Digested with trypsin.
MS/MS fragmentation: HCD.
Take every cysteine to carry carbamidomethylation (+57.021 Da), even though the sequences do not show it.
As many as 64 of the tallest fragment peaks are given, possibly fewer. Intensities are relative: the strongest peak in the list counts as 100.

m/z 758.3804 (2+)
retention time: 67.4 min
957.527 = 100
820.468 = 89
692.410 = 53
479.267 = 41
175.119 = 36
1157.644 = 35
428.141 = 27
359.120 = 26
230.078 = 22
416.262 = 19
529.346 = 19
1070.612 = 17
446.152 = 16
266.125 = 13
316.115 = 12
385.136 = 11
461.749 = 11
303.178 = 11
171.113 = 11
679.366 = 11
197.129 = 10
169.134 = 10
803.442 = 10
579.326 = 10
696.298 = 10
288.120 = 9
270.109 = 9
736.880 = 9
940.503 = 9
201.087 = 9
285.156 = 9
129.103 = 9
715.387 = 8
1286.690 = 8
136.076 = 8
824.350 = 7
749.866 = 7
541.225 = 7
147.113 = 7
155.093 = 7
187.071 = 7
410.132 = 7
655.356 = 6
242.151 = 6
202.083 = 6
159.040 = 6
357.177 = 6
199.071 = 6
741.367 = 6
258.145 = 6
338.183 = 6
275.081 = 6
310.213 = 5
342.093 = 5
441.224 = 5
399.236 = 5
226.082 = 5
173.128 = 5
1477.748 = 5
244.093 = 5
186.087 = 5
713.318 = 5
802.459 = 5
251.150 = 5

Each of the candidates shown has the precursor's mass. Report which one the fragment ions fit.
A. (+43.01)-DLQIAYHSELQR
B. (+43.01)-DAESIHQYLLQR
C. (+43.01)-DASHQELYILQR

B: (+43.01)-DAESIHQYLLQR.

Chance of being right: 99%
Fragment annotation: 136.076 [imm(Y)], 159.040 [b1+], 175.119 [y1+], 201.087 [internal AE], 202.083 [a2+], 230.078 [b2+], 242.151 [internal LQ], 251.150 [internal IH], 266.125 [internal HQ], 270.109 [internal AES-H2O], 288.120 [internal AES], 303.178 [y2+], 338.183 [internal SIH], 359.120 [b3+], 399.236 [y3-NH3+], 416.262 [y3+], 428.141 [b4-H2O+], 446.152 [b4+], 479.267 [y7++], 529.346 [y4+], 541.225 [b5-H2O+], 579.326 [y9++], 679.366 [y11++], 692.410 [y5+], 696.298 [b6+], 749.866 [precursor-NH3++], 803.442 [y6-NH3+], 820.468 [y6+], 824.350 [b7+], 940.503 [y7-NH3+], 957.527 [y7+], 1070.612 [y8+], 1157.644 [y9+], 1286.690 [y10+]